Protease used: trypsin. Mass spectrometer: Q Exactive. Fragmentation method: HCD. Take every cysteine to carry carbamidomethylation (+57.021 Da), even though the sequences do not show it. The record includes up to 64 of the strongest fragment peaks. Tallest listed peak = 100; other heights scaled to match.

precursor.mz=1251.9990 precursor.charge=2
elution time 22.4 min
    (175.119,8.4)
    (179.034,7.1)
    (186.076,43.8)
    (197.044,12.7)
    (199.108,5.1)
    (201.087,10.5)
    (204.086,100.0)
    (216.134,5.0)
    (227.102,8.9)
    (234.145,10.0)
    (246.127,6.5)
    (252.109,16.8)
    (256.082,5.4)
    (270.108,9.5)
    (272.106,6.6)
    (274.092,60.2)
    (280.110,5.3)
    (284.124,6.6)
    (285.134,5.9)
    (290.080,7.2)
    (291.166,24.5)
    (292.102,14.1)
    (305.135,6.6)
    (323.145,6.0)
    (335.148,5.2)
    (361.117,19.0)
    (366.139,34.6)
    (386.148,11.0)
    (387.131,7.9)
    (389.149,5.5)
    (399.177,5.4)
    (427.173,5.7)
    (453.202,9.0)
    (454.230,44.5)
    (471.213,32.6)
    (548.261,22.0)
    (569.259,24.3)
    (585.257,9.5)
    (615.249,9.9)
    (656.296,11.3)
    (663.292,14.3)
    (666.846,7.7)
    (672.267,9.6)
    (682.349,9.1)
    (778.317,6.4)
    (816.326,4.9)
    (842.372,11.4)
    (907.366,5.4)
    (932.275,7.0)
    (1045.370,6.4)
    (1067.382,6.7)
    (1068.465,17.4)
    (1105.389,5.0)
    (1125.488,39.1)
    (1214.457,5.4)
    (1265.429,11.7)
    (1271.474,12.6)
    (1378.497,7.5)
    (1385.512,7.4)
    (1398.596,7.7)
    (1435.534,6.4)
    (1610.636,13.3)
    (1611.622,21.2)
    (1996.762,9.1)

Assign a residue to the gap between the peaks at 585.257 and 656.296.
The residue matching the gap of 71.039 is alanine (A), residue mass 71.037.

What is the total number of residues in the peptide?
Residues: 20.

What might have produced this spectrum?
WFHNACCECIGPECIDYGSK (confidence 0.99)

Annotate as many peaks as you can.
ion	m/z
y2-18	216.134
y2	234.145
internal-GPE	284.124
y3	291.166
internal-HNA	323.145
internal-PEC	387.131
internal-CID	389.149
internal-FHN	399.177
b3-18	453.202
y4	454.230
b3	471.213
y5	569.259
b4	585.257
internal-PECID	615.249
b5	656.296
b6	816.326
y7	842.372
y9	1068.465
b8	1105.389
y10	1125.488
b9	1265.429
y12	1398.596
b11	1435.534

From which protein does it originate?
Twisted gastrulation protein homolog 1 (TWSG1, Q9GZX9), residues 195 to 214.

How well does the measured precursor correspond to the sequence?
With a calculated m/z of 1252.0003, the error comes to -1.1 ppm.